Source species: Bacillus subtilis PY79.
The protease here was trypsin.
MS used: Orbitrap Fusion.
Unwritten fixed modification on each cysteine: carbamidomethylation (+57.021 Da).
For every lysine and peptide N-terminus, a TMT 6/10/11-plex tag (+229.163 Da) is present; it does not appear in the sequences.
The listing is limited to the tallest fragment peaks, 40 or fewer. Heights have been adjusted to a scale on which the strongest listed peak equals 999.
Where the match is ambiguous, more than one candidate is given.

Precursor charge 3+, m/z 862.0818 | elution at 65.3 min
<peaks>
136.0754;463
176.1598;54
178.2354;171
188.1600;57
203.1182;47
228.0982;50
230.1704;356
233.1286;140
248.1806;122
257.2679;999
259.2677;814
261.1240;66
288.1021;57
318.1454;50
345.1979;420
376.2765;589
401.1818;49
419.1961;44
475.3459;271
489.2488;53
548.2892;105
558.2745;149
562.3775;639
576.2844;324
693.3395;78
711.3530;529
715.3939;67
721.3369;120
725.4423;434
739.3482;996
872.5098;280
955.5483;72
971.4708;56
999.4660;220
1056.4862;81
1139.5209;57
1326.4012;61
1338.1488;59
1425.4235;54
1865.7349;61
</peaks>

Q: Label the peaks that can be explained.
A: 376.28 -> y1+ +K; 475.35 -> y2+ +V; 562.38 -> y3+ +S; 725.44 -> y4+ +Y; 872.51 -> y5+ +F; 345.20 -> b1+ +N(deam); 489.25 -> b3+ +GS; 576.28 -> b4+ +S; 739.35 -> b5+ +Y; 999.47 -> b7+ +PY; 1056.49 -> b8+ +G; 955.55 -> y6-CH4SO+; 558.27 -> b4-H2O+; 721.34 -> b5-H2O+; 1139.52 -> b9-H2O+; 548.29 -> a4+; 711.35 -> a5+; 971.47 -> a7+; 233.13 -> internal-YP-CO; 261.12 -> internal-YP; 318.15 -> internal-PYG; 419.20 -> internal-PYGT; 136.08 -> Y immonium; 230.17 -> cleaved tag

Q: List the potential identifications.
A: N(deam)GSSYPYGTYSGTM(ox)FYSVK, 99%

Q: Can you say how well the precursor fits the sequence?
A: Using the theoretical m/z of 862.0821, one obtains an error of -0.4 ppm.

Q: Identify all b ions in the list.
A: b1, b3, b4, b5, b7 and b8.

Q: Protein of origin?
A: Extracellular metalloprotease (mpr, P39790), residues 166 to 184.

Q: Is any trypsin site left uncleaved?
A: Missed cleavages: none.